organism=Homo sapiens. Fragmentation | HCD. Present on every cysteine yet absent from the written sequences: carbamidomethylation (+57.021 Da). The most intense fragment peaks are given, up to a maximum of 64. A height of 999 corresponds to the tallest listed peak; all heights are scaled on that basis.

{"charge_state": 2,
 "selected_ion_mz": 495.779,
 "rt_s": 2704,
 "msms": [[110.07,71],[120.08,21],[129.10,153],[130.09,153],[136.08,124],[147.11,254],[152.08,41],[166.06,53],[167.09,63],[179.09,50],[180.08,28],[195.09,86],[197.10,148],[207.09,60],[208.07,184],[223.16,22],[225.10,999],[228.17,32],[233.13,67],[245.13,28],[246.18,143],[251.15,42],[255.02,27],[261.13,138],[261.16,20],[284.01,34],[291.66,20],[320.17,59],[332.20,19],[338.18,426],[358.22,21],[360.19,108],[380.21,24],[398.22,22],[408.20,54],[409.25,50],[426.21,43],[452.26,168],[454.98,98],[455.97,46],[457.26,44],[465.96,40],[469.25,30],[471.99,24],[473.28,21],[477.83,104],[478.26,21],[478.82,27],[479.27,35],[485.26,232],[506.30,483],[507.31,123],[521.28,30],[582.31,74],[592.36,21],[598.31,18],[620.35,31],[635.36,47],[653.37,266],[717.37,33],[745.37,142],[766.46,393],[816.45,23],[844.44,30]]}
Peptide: SHLFPYVK 99%
Mods: none | Formula: C49H71N11O11 | Calculated monoisotopic mass: 989.5335 Da | Share of listed intensity explained: 79% | Bond coverage: 7 of 7 | Protein's organism: Homo sapiens | Measured neutral mass: 989.543 Da | Order not shown by the fragments: none
Peak annotations: 110.07 imm. H, 120.08 imm. F, 129.10 y1-H2O, 130.09 y1-NH3, 136.08 imm. Y, 147.11 y1, 197.10 a2, 207.09 b2-H2O, 223.16 HL-CO internal, 225.10 b2, 228.17 y2-H2O, 233.13 PY-CO internal, 245.13 FP internal, 246.18 y2, 251.15 HL internal, 261.13 PY internal, 261.16 LF internal, 291.66 b5(2+), 320.17 b3-H2O, 338.18 b3, 358.22 LFP internal, 360.19 PYV internal, 398.22 HLF internal, 408.20 FPY internal, 409.25 y3, 452.26 y7(2+), 457.26 a4, 485.26 b4, 506.30 y4, 521.28 LFPY internal, 582.31 b5, 653.37 y5, 717.37 a6, 745.37 b6, 766.46 y6, 816.45 a7, 844.44 b7